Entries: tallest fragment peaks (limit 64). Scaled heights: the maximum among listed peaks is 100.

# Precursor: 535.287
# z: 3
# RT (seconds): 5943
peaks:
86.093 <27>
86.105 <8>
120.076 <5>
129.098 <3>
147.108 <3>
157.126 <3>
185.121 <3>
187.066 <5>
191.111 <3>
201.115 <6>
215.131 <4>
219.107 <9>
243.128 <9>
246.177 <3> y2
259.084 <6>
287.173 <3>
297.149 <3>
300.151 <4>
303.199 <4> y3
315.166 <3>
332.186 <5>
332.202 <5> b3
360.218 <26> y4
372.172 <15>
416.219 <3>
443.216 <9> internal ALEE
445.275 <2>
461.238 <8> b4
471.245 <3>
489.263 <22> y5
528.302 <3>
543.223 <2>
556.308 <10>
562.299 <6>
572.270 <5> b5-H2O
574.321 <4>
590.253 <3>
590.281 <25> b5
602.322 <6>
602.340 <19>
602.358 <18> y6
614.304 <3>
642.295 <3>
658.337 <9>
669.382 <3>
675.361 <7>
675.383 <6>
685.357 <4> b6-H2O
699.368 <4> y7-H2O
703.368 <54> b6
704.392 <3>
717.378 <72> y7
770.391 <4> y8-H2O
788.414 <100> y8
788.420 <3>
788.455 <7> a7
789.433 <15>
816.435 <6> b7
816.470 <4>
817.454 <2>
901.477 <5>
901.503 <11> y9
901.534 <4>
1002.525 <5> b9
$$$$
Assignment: FALEELIADLEGGVK
Posterior probability: 0.99
Modified residues: none; Elemental formula: C73H118N16O24; Matched intensity: 61%; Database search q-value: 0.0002; Neutral mass: 1602.839 Da; Order not fixed by the main ion series: F1-L3, V14-K15

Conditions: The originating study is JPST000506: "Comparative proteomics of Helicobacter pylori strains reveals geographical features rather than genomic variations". Recorded for this sample: organism: Helicobacter pylori. Digestion protease: trypsin.